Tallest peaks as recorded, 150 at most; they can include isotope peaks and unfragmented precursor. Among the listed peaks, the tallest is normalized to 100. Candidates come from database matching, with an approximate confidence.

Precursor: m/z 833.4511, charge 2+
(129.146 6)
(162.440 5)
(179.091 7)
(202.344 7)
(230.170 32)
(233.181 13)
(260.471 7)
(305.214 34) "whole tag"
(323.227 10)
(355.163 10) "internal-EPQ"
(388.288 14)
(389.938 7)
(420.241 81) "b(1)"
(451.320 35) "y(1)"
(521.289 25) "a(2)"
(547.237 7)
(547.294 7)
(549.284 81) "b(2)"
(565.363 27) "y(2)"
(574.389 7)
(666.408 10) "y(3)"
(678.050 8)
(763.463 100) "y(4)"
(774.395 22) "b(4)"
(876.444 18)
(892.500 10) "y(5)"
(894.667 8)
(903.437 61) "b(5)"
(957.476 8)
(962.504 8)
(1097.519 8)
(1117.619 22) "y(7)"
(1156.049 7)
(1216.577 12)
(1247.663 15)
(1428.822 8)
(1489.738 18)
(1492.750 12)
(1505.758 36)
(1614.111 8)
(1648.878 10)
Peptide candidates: {"[TMTpro]-DEPQEPTNK[TMTpro]": "99%"}
Mods: a TMTpro tag on the N-terminus and a TMTpro tag on K9 | Mass error: +0.6 ppm | Backbone bonds with an ion: 7 of 8 | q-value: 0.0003 | Protein match: Nucleoprotein TPR (Tpr, F6ZDS4) | Position in protein: 1699-1707 | Organism: Mus musculus | Precursor neutral mass: 1664.888 Da

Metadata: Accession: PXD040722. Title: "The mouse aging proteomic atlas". Sample origin: Mus musculus. The protein sample was treated with trypsin for digestion. The mass spectrometer used for acquisition was Orbitrap Fusion Lumos.